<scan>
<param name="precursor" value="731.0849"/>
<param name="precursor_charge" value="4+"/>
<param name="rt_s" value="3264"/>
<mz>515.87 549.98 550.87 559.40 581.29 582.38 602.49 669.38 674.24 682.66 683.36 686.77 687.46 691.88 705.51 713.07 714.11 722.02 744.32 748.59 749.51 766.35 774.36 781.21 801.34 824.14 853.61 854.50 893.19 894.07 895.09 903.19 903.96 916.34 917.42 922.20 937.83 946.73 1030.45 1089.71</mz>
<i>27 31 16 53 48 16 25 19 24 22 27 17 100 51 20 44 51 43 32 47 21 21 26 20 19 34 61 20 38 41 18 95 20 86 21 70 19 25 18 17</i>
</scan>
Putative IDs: {"ASPQYEDDYKNIAPLVSNN(deam)GYDYQR": "85%"}
Modifications: deamidation on N19
Calculated monoisotopic mass: 2920.3151 Da
Bond coverage: 9 of 24
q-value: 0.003
Order taken from the database: A1-I12, P14-L15, D22-R25
Fragment annotation: 581.29 -> y4, 744.32 -> y5, 801.34 -> y6, 916.34 -> y7, 1030.45 -> y8, 515.87 -> y8^2+, 559.40 -> y9^2+, 714.11 -> y12^2+, 713.07 -> b12^2+, 748.59 -> b13^2+, 853.61 -> b15^2+, 903.19 -> b16^2+, 946.73 -> b17^2+, 1089.71 -> b20^2+, 774.36 -> b7-17, 582.38 -> y4 isotope, 917.42 -> y7 isotope

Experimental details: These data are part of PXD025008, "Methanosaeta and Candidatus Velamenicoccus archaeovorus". Conditions of this sample: run type: fraction series; organism: Methanosaeta and Candidatus Velamenicoccus archaeovorus (enrichment culture); material: cells; medium: methanogenic medium with limonene as carbon source; extract: 10 000 S pellet (10kS cells); fraction: gel slice 01. enzyme=trypsin. Instrument: LTQ Orbitrap Velos, CID. Fragment tolerance: 0.5 m/z.